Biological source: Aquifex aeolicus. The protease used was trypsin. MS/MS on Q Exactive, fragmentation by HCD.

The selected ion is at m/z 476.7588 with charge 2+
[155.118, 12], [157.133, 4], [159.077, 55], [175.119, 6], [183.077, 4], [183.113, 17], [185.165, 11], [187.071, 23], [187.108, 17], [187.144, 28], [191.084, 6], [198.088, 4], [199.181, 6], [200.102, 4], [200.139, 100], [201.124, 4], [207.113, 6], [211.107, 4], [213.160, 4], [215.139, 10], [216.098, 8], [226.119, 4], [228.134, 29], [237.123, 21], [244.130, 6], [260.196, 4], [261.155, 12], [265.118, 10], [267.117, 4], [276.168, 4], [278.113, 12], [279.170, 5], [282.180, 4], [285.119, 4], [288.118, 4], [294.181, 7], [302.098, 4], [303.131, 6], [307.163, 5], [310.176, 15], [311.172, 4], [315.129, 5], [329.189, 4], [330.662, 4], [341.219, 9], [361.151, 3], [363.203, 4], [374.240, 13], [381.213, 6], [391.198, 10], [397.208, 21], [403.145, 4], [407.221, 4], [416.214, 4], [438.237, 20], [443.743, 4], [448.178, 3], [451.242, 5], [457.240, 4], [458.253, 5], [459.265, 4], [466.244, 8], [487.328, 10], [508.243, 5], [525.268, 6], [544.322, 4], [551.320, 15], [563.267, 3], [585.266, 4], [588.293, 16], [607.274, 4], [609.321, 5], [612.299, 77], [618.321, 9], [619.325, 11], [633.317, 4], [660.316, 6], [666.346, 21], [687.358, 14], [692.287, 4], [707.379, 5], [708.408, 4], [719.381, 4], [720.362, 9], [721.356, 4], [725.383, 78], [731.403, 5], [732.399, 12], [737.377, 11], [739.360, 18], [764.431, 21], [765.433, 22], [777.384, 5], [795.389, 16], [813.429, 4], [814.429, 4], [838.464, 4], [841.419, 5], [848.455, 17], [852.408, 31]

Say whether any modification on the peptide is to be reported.
None to report.

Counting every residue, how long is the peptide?
Its length is 8 residues.

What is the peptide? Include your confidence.
NLISQSYK (prob. 0.99)

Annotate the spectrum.
310.176 (y2); 397.208 (y3); 525.268 (y4); 612.299 (y5); 725.383 (y6); 838.464 (y7); 228.134 (b2); 341.219 (b3); 508.243 (y4-NH3); 707.379 (y6-H2O); 211.107 (b2-NH3); 200.139 (a2); 285.119 (int. SQS-H2O); 303.131 (int. SQS); 416.214 (int. ISQS)

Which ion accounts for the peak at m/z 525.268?
The peak at m/z 525.268 is the ion y4, which here means the last 4 residues (QSYK), charge 1+.